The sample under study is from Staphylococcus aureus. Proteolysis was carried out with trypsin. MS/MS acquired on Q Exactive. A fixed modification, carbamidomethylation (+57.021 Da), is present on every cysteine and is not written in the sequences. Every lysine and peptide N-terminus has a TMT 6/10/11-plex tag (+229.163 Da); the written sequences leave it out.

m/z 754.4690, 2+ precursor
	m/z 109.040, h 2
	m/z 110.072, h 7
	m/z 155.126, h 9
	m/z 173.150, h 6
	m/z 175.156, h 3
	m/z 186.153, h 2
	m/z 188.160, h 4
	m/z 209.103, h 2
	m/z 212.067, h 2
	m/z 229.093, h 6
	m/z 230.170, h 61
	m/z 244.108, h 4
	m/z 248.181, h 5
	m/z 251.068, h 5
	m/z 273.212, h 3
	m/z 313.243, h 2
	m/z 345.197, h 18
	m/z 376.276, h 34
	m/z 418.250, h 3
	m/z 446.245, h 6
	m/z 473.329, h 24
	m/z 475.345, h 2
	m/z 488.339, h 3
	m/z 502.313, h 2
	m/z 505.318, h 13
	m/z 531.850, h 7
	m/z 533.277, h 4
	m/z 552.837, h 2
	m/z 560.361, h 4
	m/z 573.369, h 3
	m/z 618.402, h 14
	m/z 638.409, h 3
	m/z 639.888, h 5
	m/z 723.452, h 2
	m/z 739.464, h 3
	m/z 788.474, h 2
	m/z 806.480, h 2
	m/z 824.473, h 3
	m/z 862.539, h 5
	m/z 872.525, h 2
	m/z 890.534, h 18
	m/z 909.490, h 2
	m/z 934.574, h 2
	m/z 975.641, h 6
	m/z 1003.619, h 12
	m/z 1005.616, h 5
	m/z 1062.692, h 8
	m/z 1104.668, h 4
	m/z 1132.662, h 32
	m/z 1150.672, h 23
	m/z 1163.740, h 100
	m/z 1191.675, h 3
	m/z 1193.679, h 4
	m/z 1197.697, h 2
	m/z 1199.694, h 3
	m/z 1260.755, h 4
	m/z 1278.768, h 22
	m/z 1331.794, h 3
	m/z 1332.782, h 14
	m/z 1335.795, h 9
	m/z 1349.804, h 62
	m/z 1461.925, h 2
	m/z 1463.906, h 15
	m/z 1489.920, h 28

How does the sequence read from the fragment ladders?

The precursor at m/z 754.4690, charge 2+, has a neutral mass of 1506.923 Da.

y ions, from the C-terminus, starting at water plus a proton (19.018):
y1 376.276: +357.258 = K(+229.16)
y2 505.318: +129.042 = E
y3 618.402: +113.084 = L/I
y5 1062.692: +444.290 = a gap that fits K(+229.16) + S (order open)
y6 1163.740: +101.048 = T
Subtract the last y ion from the whole peptide (MH+): 344.19 = D with the terminal +229.16

b ladder as read from the N-terminus, with a proton (1.007) as the base:
b1 345.197: +344.190 = D with the terminal +229.16
b2 446.245: +101.048 = T
b3 533.277: +87.032 = S
b4 890.534: +357.257 = K(+229.16)
b5 1003.619: +113.085 = L/I
b6 1132.662: +129.043 = E
End of the b ladder to MH+ - H2O: 357.26 = K(+229.16)

Matched peptide: DTSKLEK. Calculated mass: 1506.923 Da. Telling L from I takes more than these masses.

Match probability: 99%
Assignments: 230.170 = intact tag, 345.197 = b1, 376.276 = y1, 418.250 = a2, 446.245 = b2, 488.339 = y4++, 502.313 = b5++, 505.318 = y2, 531.850 = y5++, 533.277 = b3, 573.369 = y6-H2O++, 618.402 = y3, 862.539 = a4, 872.525 = b4-H2O, 890.534 = b4, 1003.619 = b5, 1062.692 = y5, 1104.668 = a6, 1132.662 = b6, 1163.740 = y6